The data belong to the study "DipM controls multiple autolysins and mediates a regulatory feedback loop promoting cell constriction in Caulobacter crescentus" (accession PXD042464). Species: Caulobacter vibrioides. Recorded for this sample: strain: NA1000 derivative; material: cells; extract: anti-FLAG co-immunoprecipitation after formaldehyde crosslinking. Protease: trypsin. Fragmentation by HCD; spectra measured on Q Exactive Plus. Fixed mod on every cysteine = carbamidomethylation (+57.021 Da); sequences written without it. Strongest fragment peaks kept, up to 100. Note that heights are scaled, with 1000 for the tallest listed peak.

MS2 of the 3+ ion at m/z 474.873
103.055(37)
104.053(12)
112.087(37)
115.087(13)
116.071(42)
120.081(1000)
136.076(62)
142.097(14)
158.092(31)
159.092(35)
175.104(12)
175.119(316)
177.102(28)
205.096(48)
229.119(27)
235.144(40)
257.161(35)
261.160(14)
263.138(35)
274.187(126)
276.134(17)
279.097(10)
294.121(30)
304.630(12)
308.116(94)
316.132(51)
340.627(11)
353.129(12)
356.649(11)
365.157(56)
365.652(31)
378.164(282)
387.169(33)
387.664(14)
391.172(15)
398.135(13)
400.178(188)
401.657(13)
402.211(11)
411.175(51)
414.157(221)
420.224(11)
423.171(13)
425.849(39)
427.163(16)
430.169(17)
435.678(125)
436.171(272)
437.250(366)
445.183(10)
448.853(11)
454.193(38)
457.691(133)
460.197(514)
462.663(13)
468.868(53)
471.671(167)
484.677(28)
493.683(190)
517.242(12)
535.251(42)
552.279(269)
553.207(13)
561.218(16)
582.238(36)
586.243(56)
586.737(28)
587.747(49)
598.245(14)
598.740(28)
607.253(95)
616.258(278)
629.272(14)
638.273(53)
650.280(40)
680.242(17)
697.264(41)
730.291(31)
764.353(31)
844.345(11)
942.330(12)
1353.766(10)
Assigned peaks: 175.119 -> y1 | 274.187 -> y2 | 437.250 -> y3 | 552.279 -> y4 | 353.129 -> y5^2 | 401.657 -> y6^2 | 638.273 -> y11^2 | 425.849 -> y11^3 | 205.096 -> b2 | 276.134 -> b3 | 158.092 -> y1-NH3 | 257.161 -> y2-NH3 | 420.224 -> y3-NH3 | 535.251 -> y4-NH3 | 629.272 -> y11-H2O^2 | 177.102 -> a2 | 468.868 -> parent-H2O^3 | 378.164 -> int. DYV | 104.053 -> Imm-M | 112.087 -> Imm-R-NH3 | 120.081 -> Imm-F | 136.076 -> Imm-Y
Putative peptide: FGAMLTPDDYVR with a calcium ion in place of two protons (+37.947 Da); the site is not settled [90%]
Source protein: Soluble lytic murein transglycosylase SdpA (sdpA, A0A0H3C7P1)
Location: 197-208
Taxon: Caulobacter vibrioides
Precursor neutral mass: 1421.597 Da